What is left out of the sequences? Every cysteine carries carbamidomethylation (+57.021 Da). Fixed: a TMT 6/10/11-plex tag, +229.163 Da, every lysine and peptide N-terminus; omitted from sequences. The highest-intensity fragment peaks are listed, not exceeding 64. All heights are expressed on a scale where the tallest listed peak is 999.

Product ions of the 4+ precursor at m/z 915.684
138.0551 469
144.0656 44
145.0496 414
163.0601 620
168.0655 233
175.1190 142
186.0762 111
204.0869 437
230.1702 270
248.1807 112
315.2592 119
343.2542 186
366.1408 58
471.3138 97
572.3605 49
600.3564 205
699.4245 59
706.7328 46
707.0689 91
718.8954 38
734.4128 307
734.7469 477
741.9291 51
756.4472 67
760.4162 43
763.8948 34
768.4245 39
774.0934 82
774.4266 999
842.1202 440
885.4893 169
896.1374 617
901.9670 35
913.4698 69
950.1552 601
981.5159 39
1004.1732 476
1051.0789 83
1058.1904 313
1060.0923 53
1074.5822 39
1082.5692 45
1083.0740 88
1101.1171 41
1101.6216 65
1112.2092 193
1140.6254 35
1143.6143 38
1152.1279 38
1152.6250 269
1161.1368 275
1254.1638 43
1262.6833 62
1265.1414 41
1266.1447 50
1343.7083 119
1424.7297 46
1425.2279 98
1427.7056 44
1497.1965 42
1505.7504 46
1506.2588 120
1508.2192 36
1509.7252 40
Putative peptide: IQEVGEITNLRVN[+1540.5285]FTR with an M+1 precursor, 0.90
PTMs: an N-glycan of composition HexNAc2Hex7 on N13
Chemical formula: C148[13C]4H253N28[15N]O73
Theoretical neutral mass: 3657.7081 Da
Matched intensity: 54%
Cleavages seen: 8 of 15
From protein: Laminin subunit beta-3 (LAMB3, Q13751)
Neutral mass: 3658.707 Da (M+1 peak)
Identified fragments: oxonium HexNAc fragment = 138.0551 | oxonium HexNAc fragment = 144.0656 | oxonium HexNAc-2H2O = 168.0655 | y1 = 175.1190 | oxonium HexNAc-H2O = 186.0762 | oxonium HexNAc = 204.0869 | cleaved tag = 230.1702 | a1 = 315.2592 | b1 = 343.2542 | oxonium HexHexNAc = 366.1408 | b2 = 471.3138 | a3 = 572.3605 | b3 = 600.3564 | b4 = 699.4245 | Y0(3+) = 706.7328 | Y0(3+) M+1 = 707.0689 | b11(2+) = 741.9291 | b5 = 756.4472 | Y2(3+) = 842.1202 | b6 = 885.4893 | Y3(3+) = 896.1374 | Y4(3+) = 950.1552 | Y5(3+) = 1004.1732 | Y1(2+) = 1161.1368 | Y2(2+) = 1262.6833 | Y3(2+) = 1343.7083 | Y4(2+) = 1424.7297 | Y4(2+) M+1 = 1425.2279 | Y5(2+) = 1505.7504 | Y5(2+) M+1 = 1506.2588

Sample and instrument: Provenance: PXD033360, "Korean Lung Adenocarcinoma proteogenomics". The sample was sourced from Homo sapiens. For digestion, trypsin was used. Acquisition details: instrument Q Exactive, fragmentation HCD.